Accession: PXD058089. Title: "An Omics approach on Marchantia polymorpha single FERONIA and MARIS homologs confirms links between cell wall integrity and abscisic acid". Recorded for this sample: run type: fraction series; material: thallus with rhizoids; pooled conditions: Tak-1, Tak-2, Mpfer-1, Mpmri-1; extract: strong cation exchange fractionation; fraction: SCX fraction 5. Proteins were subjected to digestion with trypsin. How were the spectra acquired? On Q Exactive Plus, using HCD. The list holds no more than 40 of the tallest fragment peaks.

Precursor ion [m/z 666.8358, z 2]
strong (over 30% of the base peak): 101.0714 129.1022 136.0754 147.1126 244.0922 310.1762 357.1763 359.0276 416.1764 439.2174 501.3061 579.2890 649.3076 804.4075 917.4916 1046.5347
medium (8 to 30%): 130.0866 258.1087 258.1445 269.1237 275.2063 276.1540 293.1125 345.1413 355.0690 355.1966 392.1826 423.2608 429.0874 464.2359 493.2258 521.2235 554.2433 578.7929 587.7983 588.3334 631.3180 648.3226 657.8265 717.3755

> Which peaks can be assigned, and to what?
y1 +K 147.1126, y2 +K 275.2063, y4 +PE 501.3061, y5 +S 588.3334, y6 +E 717.3755, y7 +S 804.4075, y8 +L 917.4916, y9 +E 1046.5347, y10²⁺ +Q 587.7983, y11²⁺ +S 631.3180, b4 416.1764, y1-H2O 129.1022, y1-NH3 130.0866, y10-H2O²⁺ 578.7929, y10-NH3²⁺ 579.2890, b3-H2O 269.1237, parent-H2O²⁺ 657.8265, int. QE 258.1087, int. EK 258.1445, int. SQE 345.1413, int. PEK 355.1966, Q immonium 101.0714

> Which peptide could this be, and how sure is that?
ASQELSESPEKK
Estimated probability: 99%

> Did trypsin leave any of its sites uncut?
1, namely after K11.

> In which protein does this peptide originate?
Uncharacterized protein (AXG93_4242s1190, A0A176VVQ8), residues 82 to 93.